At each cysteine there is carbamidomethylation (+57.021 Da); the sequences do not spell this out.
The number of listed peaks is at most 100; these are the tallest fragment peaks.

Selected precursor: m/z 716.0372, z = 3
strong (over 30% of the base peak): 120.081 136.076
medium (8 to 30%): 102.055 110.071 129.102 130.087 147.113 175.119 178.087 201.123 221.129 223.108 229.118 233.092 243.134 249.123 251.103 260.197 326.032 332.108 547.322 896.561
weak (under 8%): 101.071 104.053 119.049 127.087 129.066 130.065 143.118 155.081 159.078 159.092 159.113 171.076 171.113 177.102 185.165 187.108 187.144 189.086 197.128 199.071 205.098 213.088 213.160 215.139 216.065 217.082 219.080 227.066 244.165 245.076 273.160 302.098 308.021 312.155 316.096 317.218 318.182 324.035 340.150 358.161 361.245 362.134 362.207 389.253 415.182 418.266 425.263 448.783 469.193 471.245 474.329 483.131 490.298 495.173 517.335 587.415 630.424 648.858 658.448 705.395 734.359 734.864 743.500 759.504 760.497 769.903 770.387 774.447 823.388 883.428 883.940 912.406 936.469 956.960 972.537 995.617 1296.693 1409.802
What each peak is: 102.055 (Imm-E), 110.071 (Imm-H), 129.102 (y1-H2O), 130.087 (y1-NH3), 136.076 (Imm-Y), 147.113 (y1), 223.108 (a2), 233.092 (b2-H2O), 251.103 (b2), 260.197 (y2), 302.098 (internal-DDA), 332.108 (internal-SED), 340.150 (internal-EDL-H2O), 358.161 (internal-EDL), 361.245 (y3), 362.134 (b3-H2O), 415.182 (internal-LDDA), 448.783 (y8++), 471.245 (internal-DLEL), 474.329 (y4), 495.173 (b4), 587.415 (y5), 648.858 (y12++), 658.448 (y6), 705.395 (y13++), 759.504 (y7), 896.561 (y8), 995.617 (y9), 1409.802 (y13)
Peptide: YSEDLELDDAVHTAILTLK [very strong, 99%]
Mods: none; Elemental formula: C95H152N22O34; Precursor mass error: +2.6 ppm; Matched intensity: 48%; Bond coverage: 13 of 18; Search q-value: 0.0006

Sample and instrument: Digestion: trypsin. Data were collected with HCD fragmentation on Q Exactive Plus.